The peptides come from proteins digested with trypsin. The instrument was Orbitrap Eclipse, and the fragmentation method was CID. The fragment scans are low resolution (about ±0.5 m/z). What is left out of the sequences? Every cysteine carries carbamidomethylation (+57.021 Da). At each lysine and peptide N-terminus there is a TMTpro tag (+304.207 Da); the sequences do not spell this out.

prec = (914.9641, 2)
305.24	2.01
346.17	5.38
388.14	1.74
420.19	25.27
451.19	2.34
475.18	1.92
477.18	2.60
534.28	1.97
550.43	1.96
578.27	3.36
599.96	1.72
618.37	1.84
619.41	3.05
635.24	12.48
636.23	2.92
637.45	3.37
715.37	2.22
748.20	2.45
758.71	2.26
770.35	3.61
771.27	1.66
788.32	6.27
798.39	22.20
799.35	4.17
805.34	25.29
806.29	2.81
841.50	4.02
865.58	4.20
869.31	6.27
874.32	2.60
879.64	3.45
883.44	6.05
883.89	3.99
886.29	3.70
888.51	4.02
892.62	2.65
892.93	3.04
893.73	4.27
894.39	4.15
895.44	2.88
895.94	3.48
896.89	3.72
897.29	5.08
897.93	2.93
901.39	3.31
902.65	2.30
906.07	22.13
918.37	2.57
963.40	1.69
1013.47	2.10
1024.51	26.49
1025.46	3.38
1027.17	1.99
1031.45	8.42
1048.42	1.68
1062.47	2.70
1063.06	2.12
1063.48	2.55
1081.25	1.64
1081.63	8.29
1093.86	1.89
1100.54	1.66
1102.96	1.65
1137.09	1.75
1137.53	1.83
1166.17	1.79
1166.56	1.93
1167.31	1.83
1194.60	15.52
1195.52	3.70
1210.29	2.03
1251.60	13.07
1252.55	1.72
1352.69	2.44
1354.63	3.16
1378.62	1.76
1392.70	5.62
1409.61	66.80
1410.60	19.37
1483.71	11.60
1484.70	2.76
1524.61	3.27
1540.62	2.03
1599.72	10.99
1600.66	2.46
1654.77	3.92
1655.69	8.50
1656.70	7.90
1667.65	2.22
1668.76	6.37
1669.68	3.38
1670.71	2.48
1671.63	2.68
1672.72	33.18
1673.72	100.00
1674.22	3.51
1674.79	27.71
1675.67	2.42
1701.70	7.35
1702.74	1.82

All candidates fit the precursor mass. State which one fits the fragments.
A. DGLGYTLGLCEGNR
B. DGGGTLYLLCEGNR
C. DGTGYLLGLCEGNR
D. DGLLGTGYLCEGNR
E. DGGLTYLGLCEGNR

DGTGYLLGLCEGNR (C). Matched b and y fragment ions: 17 for A, 19 for B, 21 for C, 15 for D and 18 for E.

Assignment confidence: very strong
Fragment matches:
y3 346.17
y4 475.18
y6 748.20
y7 805.34
y8 918.37
y9 1031.45
y11 1251.60
y12 1352.69
y13 1409.61
b1 420.19
b2 477.18
b3 578.27
b5 798.39
b7 1024.51
b8 1081.63
b10 1354.63
b11 1483.71
b12 1540.62
b13 1654.77
y7-NH3 788.32
y8-NH3 901.39
y9-H2O 1013.47
y13-NH3 1392.70
a5 770.35
a6 883.44
y5 or b4 635.24
y10 or b9 1194.60
p-H2O²⁺ 906.07
b5+i 799.35
y7+i 806.29
b7+i 1025.46
y11+i 1252.55
y13+i 1410.60
b11+i 1484.70